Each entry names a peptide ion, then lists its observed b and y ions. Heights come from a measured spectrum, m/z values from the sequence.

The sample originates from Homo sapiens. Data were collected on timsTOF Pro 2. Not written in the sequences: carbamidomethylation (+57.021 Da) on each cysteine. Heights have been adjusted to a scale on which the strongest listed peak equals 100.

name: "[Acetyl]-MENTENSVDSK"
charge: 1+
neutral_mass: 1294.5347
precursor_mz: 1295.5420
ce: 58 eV
mz: [417.144,448.240,518.192,535.272,647.234,649.315,761.277,778.358,993.448,1062.404,1122.491]
intensity: [44.7,57.5,55.3,45.8,53.2,100.0,45.8,25.5,10.6,12.8,24.5]
ion: ["b3","y4","b4","y5","b5","y6","b6","y7","y9","b9","y10"]

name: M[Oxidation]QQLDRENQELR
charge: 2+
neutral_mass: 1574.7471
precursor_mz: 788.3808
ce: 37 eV
mz: [288.203,517.244,545.304,659.347,788.372,788.390]
intensity: [48.1,100.0,20.4,90.7,51.9,46.3]
ion: ["y2","b4","y4","y5","b6","y6"]

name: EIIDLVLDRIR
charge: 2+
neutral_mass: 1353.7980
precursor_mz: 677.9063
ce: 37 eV
mz: [243.134,288.203,356.218,444.304,471.245,559.331,584.329,672.415,796.482,884.568,911.508,999.595,1180.694]
intensity: [48.8,12.5,58.7,83.7,48.8,27.5,88.8,81.2,72.5,100.0,12.5,65.0,50.0]
ion: ["b2","y2","b3","y3","b4","y4","b5","y5","b7","y7","b8","y8","b10"]